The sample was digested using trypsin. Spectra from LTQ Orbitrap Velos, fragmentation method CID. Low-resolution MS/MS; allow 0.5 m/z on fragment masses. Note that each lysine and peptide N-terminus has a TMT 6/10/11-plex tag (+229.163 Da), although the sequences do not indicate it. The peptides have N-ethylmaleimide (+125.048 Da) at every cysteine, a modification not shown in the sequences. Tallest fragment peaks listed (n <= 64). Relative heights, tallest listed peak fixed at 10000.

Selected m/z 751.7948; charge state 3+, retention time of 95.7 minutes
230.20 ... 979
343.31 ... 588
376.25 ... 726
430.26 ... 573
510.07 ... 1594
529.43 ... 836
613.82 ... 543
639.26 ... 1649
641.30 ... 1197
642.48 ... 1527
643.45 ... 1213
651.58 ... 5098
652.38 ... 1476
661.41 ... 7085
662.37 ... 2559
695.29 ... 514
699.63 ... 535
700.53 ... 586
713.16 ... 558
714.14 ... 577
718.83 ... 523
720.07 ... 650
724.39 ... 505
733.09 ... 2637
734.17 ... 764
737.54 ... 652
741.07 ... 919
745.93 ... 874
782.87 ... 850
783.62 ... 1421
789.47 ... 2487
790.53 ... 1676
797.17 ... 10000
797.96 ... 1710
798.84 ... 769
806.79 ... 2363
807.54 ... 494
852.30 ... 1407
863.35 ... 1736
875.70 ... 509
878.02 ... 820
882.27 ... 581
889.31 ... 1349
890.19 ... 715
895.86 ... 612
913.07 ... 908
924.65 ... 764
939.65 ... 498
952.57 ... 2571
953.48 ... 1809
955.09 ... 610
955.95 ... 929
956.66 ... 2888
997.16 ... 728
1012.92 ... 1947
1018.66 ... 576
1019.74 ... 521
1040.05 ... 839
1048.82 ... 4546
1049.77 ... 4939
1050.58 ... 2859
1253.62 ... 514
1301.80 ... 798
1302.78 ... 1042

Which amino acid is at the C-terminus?
Lysine, symbol K.

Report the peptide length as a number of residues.
The peptide has 13 residues.

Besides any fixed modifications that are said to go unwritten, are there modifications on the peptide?
No, there is none to report.

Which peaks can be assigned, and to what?
376.25: y1+ +K
661.41: y4+ +PTS
1018.66: y5+ +K
510.07: y5++
1301.80: y7+ +PW
651.58: y7++
733.09: y8++ +Y
806.79: y9++ +F
863.35: y10++ +L
955.95: y12++ +SV
343.31: b1+ +L
430.26: b2+ +S
529.43: b3+ +V
642.48: b4+ +L
789.47: b5+ +F
952.57: b6+ +Y
1049.77: b7+ +P
797.17: b9++ +WK
939.65: b12++ +PTS
745.93: prec-H2O+++
662.37: y4+ isotope
953.48: b6+ isotope
1050.58: b7+ isotope

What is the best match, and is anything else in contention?
LSVLFYPWKPTSK (almost certain, 99%)

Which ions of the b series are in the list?
b1, b2, b3, b4, b5, b6, b7, b9 and b12.